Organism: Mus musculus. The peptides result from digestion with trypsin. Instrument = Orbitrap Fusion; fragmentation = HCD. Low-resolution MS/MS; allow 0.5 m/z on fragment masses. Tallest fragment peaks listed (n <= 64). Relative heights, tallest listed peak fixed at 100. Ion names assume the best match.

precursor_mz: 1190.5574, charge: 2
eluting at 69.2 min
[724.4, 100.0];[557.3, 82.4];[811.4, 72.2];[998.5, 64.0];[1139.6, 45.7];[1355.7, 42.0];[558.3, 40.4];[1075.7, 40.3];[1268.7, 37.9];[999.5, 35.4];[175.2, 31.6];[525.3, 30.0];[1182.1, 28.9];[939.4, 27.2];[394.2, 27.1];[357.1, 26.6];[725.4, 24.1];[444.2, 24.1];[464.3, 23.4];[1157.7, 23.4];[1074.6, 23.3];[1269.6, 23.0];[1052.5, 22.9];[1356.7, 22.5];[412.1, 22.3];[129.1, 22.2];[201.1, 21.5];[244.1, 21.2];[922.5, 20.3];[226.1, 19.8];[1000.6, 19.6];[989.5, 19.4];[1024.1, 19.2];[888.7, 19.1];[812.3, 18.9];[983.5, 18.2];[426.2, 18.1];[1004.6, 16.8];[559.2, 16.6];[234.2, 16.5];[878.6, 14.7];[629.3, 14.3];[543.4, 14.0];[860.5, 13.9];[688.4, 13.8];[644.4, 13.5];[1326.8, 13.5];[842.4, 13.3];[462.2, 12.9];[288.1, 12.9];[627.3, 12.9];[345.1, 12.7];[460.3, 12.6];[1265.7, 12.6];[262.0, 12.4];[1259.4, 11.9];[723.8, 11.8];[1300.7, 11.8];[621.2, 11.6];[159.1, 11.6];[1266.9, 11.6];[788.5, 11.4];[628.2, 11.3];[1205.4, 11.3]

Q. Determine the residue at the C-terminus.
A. Lysine (K).

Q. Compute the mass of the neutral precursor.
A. 2379.100 Da, the result of (m/z minus 1.00728) times 2.

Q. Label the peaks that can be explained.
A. y4 at 464.3; y5 +Y at 627.3; y6 +P at 724.4; y7 +S at 811.4; y8 +Q at 939.4; y9 +L at 1052.5; y10 +S at 1139.6; y11 +E at 1268.7; y12 +S at 1355.7; b2 +SS at 175.2; b3 +S at 262.0; b5 +LS at 462.2; b9 at 878.6; y1-18 at 129.1; y8-17 at 922.5; b3-18 at 244.1; b4-18 at 357.1; b5-18 at 444.2; b6-18 at 543.4; b7-18 at 644.4; y2 or a3 at 234.2; y6 iso1 at 725.4; y7 iso1 at 812.3; y11 iso1 at 1269.6; y12 iso1 at 1356.7

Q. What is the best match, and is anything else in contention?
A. SSSLSVTTDFSESLQSPYTESK [0.99]

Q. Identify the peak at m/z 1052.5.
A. The ion observed at m/z 1052.5 is y9. It represents the last 9 residues (LQSPYTESK), charge 1+.